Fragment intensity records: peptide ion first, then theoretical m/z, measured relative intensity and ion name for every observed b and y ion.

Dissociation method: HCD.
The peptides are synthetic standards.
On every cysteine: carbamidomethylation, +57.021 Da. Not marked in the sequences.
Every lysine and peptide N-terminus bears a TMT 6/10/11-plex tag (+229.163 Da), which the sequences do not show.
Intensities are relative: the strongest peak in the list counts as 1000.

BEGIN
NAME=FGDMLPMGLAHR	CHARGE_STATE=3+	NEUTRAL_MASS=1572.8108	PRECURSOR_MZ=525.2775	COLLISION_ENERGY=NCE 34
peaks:
(175.12,150) = y_1
(277.16,20) = y_5^2
(312.18,40) = y_2
(342.68,20) = y_6^2
(377.24,10) = b_1
(383.21,110) = y_3
(391.21,390) = y_7^2
(434.26,20) = b_2
(496.30,70) = y_4
(549.29,970) = b_3
(553.32,630) = y_5
(680.33,1000) = b_4
(684.36,400) = y_6
(781.41,840) = y_7
(793.41,450) = b_5
END

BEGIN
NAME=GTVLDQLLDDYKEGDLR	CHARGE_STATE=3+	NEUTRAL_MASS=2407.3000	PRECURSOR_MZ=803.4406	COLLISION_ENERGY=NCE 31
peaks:
(175.12,78) = y_1
(288.20,1000) = y_2
(388.24,20) = b_2
(460.25,59) = y_4
(487.31,59) = b_3
(555.31,235) = y_7^2
(600.39,59) = b_4
(612.82,216) = y_8^2
(715.42,196) = b_5
(843.48,59) = b_6
(847.45,118) = y_12^2
(910.51,20) = b_12^2
(956.56,39) = b_7
(961.51,20) = y_14^2
(975.04,59) = b_13^2
(1061.06,647) = b_15^2
(1061.57,863) = y_16^2
(1117.60,39) = b_16^2
(1184.67,78) = b_9
(1299.70,78) = b_10
END

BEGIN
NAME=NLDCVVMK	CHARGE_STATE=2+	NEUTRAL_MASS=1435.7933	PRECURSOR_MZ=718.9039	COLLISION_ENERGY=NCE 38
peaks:
(344.21,830) = b_1
(376.28,710) = y_1
(457.30,310) = b_2
(507.32,730) = y_2
(572.32,1000) = b_3
(606.38,520) = y_3
(705.45,150) = y_4
(732.35,510) = b_4
(831.42,480) = b_5
(865.48,450) = y_5
(930.49,400) = b_6
(980.51,210) = y_6
(1061.53,140) = b_7
(1093.59,120) = y_7
END

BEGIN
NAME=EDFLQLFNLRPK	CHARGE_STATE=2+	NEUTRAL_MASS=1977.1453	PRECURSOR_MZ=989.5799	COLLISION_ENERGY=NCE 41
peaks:
(359.21,280) = b_1
(376.28,300) = y_1
(473.33,760) = y_2
(474.24,1000) = b_2
(621.31,340) = b_3
(734.39,270) = b_4
(862.45,360) = b_5
(975.53,130) = b_6
(1003.62,90) = y_6
(1116.71,210) = y_7
(1244.77,90) = y_8
(1357.85,70) = y_9
(1504.92,230) = y_10
END

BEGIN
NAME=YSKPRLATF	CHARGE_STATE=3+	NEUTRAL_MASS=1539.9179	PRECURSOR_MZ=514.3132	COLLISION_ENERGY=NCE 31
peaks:
(166.09,591) = y_1
(267.13,386) = y_2
(393.23,159) = b_1
(419.27,1000) = b_3^2
(480.27,136) = b_2
(531.34,227) = y_7^2
(545.84,182) = b_5^2
(574.85,545) = y_8^2
(602.38,114) = b_6^2
(688.43,227) = b_8^2
(704.41,318) = y_6
END

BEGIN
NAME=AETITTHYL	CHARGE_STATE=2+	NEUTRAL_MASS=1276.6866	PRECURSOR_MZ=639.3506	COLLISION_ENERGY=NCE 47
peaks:
(295.17,30) = y_2
(301.21,200) = b_1
(430.25,470) = b_2
(432.22,20) = y_3
(531.30,1000) = b_3
(644.38,420) = b_4
(745.43,290) = b_5
(846.48,50) = b_6
END

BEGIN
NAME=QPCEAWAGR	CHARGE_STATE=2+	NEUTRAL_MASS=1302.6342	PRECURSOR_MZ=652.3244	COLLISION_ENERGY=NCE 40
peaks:
(175.12,460) = y_1
(232.14,130) = y_2
(303.18,140) = y_3
(358.23,1000) = b_1
(455.28,30) = b_2
(473.71,20) = y_8^2
(489.26,80) = y_4
(560.29,240) = y_5
(615.31,50) = b_3
(689.34,60) = y_6
(744.35,160) = b_4
(815.39,160) = b_5
(849.37,50) = y_7
(946.42,390) = y_8
(1001.47,30) = b_6
(1072.51,10) = b_7
(1129.53,20) = b_8
END

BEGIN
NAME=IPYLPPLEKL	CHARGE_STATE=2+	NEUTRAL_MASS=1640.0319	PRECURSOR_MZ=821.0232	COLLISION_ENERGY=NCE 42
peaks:
(343.25,1000) = b_1
(414.77,50) = y_5^2
(440.31,90) = b_2
(463.30,150) = y_6^2
(489.36,250) = y_2
(603.37,250) = b_3
(618.40,160) = y_3
(716.45,110) = b_4
(731.49,80) = y_4
(813.51,30) = b_5
(828.54,280) = y_5
(925.59,750) = y_6
(1038.68,50) = y_7
(1201.74,10) = y_8
(1298.79,70) = y_9
END

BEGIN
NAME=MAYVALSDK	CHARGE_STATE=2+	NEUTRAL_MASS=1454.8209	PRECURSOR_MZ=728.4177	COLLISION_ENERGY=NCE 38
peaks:
(361.21,610) = b_1
(376.28,1000) = y_1
(432.25,660) = b_2
(491.30,150) = y_2
(578.33,350) = y_3
(595.31,720) = b_3
(691.42,220) = y_4
(694.38,460) = b_4
(762.46,400) = y_5
(765.42,430) = b_5
(861.52,180) = y_6
(878.50,160) = b_6
(965.53,50) = b_7
(1024.59,130) = y_7
(1080.56,110) = b_8
(1095.62,130) = y_8
END

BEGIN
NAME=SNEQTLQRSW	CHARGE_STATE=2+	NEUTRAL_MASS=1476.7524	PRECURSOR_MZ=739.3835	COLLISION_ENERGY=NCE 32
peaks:
(205.10,210) = y_1
(448.23,180) = y_3
(560.29,280) = b_3
(593.82,1000) = b_8^2
(637.34,380) = b_9^2
(688.35,400) = b_4
(689.37,300) = y_5
(789.39,590) = b_5
(902.48,460) = b_6
(918.48,310) = y_7
(1030.54,410) = b_7
(1047.52,350) = y_8
(1161.56,310) = y_9
END

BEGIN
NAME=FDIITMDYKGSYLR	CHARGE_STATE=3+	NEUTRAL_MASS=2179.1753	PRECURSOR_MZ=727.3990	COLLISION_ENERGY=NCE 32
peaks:
(175.12,222) = y_1
(492.27,222) = b_2
(558.32,1000) = y_7^2
(718.43,111) = b_4
(844.97,222) = y_12^2
(1003.54,111) = b_13^2
(1065.55,222) = b_7
END

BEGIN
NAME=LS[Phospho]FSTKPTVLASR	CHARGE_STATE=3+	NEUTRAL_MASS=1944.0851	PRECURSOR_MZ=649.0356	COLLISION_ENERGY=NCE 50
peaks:
(175.12,1000) = y_1
(262.15,160) = y_2
(333.19,170) = y_3
(343.25,660) = b_1
(446.27,180) = y_4
(545.34,140) = y_5
(550.85,50) = y_8^2
(601.38,50) = y_9^2
(646.39,200) = y_6
(718.43,30) = y_11^2
(743.44,440) = y_7
(1201.75,30) = y_9
(1288.78,30) = y_10
END